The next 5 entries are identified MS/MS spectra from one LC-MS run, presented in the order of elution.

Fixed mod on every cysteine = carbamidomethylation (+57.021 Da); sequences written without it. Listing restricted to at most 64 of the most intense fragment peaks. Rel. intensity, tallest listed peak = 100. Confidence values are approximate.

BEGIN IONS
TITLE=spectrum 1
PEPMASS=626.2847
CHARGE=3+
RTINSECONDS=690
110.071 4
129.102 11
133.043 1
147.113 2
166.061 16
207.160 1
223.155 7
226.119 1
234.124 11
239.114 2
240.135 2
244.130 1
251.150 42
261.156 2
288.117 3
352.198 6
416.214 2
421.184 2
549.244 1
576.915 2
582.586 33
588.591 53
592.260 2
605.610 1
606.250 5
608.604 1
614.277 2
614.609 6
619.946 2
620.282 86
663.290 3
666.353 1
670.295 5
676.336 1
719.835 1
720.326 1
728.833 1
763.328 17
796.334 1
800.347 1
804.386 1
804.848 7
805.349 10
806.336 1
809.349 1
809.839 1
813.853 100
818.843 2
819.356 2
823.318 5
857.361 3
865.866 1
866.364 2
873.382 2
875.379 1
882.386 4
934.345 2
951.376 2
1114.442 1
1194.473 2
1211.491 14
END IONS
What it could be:
  IHTGEKPYQCNQCNK	high, 99%
Calculated mass: 1875.8356 Da
Mass error: -1.8 ppm
Peak assignments: 110.071 -> imm(H) | 129.102 -> y1-H2O | 133.043 -> imm(C(cam)) | 147.113 -> y1 | 223.155 -> a2 | 239.114 -> HT internal | 244.130 -> y2-NH3 | 251.150 -> b2 | 261.156 -> y2 | 288.117 -> TGE internal | 352.198 -> b3 | 416.214 -> TGEK internal | 421.184 -> y3 | 549.244 -> y4 | 588.591 -> y14³⁺ | 606.250 -> y9²⁺ | 620.282 -> prec-H2O³⁺ | 663.290 -> y5 | 666.353 -> b6 | 670.295 -> y10²⁺ | 719.835 -> b12-H2O²⁺ | 720.326 -> b12-NH3²⁺ | 728.833 -> b12²⁺ | 763.328 -> y12²⁺ | 804.848 -> y13-H2O²⁺ | 805.349 -> y13-H2O²⁺+i | 813.853 -> y13²⁺ | 823.318 -> y6 | 857.361 -> b14-NH3²⁺ | 865.866 -> b14²⁺ | 866.364 -> b14²⁺+i | 873.382 -> y14-H2O²⁺ | 882.386 -> y14²⁺ | 934.345 -> y7-NH3 | 951.376 -> y7 | 1114.442 -> y8 | 1194.473 -> y9-NH3 | 1211.491 -> y9

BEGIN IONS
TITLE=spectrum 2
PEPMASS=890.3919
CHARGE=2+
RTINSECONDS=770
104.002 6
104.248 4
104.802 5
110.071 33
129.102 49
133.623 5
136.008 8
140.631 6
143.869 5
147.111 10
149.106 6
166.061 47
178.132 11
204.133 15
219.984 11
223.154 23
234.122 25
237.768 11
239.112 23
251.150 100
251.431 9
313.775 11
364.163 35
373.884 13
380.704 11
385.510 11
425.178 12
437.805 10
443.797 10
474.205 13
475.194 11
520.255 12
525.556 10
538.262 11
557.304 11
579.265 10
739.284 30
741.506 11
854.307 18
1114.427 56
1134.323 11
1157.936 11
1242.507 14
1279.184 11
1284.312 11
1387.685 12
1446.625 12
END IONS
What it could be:
  IHTGEKPYDCSQCGK	high, 99%
Calculated mass: 1778.7716 Da
Mass error: -1.3 ppm
Peak assignments: 110.071 -> imm(H) | 129.102 -> y1-H2O | 147.111 -> y1 | 204.133 -> y2 | 223.154 -> a2 | 239.112 -> HT internal | 251.150 -> b2 | 364.163 -> y3 | 425.178 -> HTGE internal | 475.194 -> y4-NH3 | 520.255 -> b5-H2O | 538.262 -> b5 | 739.284 -> y6 | 854.307 -> y7 | 1114.427 -> y9 | 1242.507 -> y10

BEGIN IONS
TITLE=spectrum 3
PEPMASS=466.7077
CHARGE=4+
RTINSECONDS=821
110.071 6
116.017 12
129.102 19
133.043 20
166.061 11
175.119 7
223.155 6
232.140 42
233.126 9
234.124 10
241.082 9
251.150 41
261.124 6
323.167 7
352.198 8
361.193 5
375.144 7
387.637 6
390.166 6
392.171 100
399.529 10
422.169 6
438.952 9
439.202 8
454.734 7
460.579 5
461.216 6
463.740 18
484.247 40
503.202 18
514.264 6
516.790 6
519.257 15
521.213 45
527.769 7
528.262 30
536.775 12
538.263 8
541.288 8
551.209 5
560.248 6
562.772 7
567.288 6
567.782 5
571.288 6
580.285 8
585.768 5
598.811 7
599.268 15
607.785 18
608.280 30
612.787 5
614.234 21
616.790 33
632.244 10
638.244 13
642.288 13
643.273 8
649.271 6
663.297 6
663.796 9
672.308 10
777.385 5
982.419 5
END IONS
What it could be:
  IHTGEKPYECQECGR	high, 99%
Calculated mass: 1862.8040 Da
Mass error: -1.2 ppm
Peak assignments: 110.071 -> imm(H) | 133.043 -> imm(C(cam)) | 175.119 -> y1 | 223.155 -> a2 | 232.140 -> y2 | 251.150 -> b2 | 261.124 -> PY internal | 352.198 -> b3 | 375.144 -> y3-NH3 | 390.166 -> PYE internal | 392.171 -> y3 | 454.734 -> b8-H2O²⁺ | 463.740 -> b8²⁺ | 503.202 -> y4-H2O | 519.257 -> b9-H2O²⁺ | 521.213 -> y4 | 528.262 -> b9²⁺ | 538.263 -> b5 | 551.209 -> y8²⁺ | 599.268 -> b10-H2O²⁺ | 608.280 -> b10²⁺ | 632.244 -> y5-NH3 | 649.271 -> y5 | 663.297 -> b11-H2O²⁺ | 663.796 -> b11-NH3²⁺ | 672.308 -> b11²⁺

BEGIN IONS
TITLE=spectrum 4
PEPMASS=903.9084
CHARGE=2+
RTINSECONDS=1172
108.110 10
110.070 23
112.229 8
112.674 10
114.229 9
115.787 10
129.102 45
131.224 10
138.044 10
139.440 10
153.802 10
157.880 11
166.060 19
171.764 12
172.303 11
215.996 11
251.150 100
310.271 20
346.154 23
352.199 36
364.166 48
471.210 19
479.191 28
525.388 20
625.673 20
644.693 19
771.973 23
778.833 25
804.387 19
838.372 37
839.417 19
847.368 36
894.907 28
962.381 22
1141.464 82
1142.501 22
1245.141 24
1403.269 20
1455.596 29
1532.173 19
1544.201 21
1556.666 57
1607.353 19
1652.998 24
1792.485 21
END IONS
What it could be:
  IHTGEKPYECIDCGK	fairly high, 90%
Calculated mass: 1805.8077 Da
Mass error: -3.0 ppm
Peak assignments: 110.070 -> imm(H) | 129.102 -> y1-H2O | 251.150 -> b2 | 346.154 -> y3-H2O | 352.199 -> b3 | 364.166 -> y3 | 479.191 -> y4 | 778.833 -> y13²⁺ | 838.372 -> y14-H2O²⁺ | 847.368 -> y14²⁺ | 894.907 -> prec-H2O²⁺ | 1141.464 -> y9 | 1556.666 -> y13

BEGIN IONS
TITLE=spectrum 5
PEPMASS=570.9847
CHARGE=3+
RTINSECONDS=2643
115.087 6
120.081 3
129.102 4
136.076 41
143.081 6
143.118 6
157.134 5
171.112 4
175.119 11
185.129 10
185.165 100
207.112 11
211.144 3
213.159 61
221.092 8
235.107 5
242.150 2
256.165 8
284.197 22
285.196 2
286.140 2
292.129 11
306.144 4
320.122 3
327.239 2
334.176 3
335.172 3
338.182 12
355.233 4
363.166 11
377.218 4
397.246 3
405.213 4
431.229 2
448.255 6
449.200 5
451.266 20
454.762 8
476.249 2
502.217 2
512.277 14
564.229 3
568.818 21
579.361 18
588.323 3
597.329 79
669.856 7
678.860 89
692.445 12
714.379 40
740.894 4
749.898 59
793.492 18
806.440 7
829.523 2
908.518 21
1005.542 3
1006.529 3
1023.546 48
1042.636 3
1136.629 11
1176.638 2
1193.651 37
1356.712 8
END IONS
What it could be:
  VLAAYGLDDTLKLYR	high, 99%
Calculated mass: 1709.9352 Da
Mass error: -1.7 ppm
Peak assignments: 115.087 -> AA-CO internal | 136.076 -> imm(Y) | 143.081 -> AA internal | 143.118 -> GL-CO internal | 157.134 -> LA-CO internal | 171.112 -> GL internal | 175.119 -> y1 | 185.129 -> LA internal | 185.165 -> a2 | 207.112 -> AY-CO internal | 213.159 -> b2 | 221.092 -> YG internal | 235.107 -> AY internal | 256.165 -> LAA internal | 284.197 -> b3 | 286.140 -> GLD internal | 292.129 -> AYG internal | 306.144 -> AAY internal | 327.239 -> a4 | 334.176 -> YGL internal | 338.182 -> y2 | 355.233 -> b4 | 363.166 -> AAYG internal | 397.246 -> y6²⁺ | 405.213 -> AYGL internal | 449.200 -> YGLD internal | 451.266 -> y3 | 454.762 -> y7²⁺ | 512.277 -> y8²⁺ | 568.818 -> y9²⁺ | 579.361 -> y4 | 588.323 -> y10-H2O²⁺ | 597.329 -> y10²⁺ | 669.856 -> y11-H2O²⁺ | 678.860 -> y11²⁺ | 692.445 -> y5 | 714.379 -> y12²⁺ | 740.894 -> y13-H2O²⁺ | 749.898 -> y13²⁺ | 793.492 -> y6 | 806.440 -> y14²⁺ | 908.518 -> y7 | 1005.542 -> y8-H2O | 1023.546 -> y8 | 1136.629 -> y9 | 1193.651 -> y10 | 1356.712 -> y11

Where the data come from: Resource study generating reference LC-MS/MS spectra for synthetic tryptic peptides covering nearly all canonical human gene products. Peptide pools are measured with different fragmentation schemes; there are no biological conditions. The sample: run type: standard. Frag. method: HCD. The peptides are synthetic standards.